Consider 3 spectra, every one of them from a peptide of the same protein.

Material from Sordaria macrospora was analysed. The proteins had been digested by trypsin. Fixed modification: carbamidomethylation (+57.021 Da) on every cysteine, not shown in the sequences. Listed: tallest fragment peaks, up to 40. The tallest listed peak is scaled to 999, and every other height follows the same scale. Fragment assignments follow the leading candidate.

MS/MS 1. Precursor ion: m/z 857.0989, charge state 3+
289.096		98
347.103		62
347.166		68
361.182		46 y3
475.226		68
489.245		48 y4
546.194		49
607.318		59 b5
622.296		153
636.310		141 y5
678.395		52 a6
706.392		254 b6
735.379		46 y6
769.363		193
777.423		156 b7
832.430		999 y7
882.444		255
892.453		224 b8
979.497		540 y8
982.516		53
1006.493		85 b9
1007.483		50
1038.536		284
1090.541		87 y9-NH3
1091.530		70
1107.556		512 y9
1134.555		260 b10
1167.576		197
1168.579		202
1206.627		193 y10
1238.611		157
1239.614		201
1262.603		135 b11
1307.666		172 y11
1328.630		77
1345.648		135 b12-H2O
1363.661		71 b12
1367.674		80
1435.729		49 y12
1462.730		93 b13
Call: RTFTTVADNQQTVQFPVFQGER (secure, 99%)

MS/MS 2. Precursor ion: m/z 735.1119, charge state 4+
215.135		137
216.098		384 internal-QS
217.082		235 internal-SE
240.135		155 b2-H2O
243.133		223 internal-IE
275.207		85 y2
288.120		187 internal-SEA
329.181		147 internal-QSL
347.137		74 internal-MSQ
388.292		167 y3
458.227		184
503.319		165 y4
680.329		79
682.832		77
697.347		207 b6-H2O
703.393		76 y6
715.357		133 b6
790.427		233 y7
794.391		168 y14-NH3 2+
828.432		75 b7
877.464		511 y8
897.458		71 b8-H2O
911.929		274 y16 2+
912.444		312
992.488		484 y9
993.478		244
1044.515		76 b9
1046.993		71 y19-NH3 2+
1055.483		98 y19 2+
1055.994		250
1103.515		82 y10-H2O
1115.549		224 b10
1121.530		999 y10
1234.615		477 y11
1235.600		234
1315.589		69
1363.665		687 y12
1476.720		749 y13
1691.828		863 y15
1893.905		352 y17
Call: EKIEQSLSEAMSQLEIEDSSAEDLKK (secure, 99%)

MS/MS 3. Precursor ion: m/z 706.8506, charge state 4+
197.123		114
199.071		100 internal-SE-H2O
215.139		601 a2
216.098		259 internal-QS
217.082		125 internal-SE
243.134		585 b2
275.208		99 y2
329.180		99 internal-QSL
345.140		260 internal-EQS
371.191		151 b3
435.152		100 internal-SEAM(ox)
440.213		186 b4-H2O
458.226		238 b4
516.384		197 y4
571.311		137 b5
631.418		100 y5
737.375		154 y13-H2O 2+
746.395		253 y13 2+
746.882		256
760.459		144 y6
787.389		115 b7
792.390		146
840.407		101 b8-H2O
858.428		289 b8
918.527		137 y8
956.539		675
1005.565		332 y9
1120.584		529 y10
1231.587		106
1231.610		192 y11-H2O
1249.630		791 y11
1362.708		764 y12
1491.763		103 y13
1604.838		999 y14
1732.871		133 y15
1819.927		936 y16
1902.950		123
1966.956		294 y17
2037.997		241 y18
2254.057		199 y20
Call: IEQSLSEAM(ox)SQLEIEDSSAEDLKKK (secure, 99%)

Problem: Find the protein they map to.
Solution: non-chaperonin molecular chaperone ATPase (SMACR_04972, A0A8S8ZGD3).

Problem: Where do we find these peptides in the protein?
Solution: RTFTTVADNQQTVQFPVFQGER (516-537), EKIEQSLSEAMSQLEIEDSSAEDLKK (658-683), IEQSLSEAMSQLEIEDSSAEDLKKK (660-684).

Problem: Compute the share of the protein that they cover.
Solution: 49 of 699 residues (7%).